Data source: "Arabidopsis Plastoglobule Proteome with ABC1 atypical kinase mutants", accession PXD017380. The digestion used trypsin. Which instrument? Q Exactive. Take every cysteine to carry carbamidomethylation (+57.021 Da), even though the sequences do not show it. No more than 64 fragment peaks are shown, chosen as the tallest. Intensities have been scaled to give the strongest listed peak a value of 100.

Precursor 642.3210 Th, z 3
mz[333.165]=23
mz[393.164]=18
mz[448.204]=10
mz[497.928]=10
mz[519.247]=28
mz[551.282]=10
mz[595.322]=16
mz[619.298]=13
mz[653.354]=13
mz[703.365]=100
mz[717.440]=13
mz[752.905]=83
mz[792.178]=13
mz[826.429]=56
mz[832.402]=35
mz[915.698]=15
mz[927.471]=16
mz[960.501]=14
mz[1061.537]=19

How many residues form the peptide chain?
The peptide has 18 residues.

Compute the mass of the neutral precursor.
1923.941 Da; that is (m/z − 1.00728) times 3.

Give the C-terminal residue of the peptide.
Residue: lysine (K).

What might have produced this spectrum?
ASDFVTDKTKEALADGEK
Confidence in the match: very high, 99%
Lower-ranked matches: none close

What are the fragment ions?
- y4+, 448.204
- y5+, 519.247
- y7+, 703.365
- y8+, 832.402
- y9+, 960.501
- y10+, 1061.537
- y11++, 595.322
- y14++, 752.905
- y15++, 826.429
- y17++, 927.471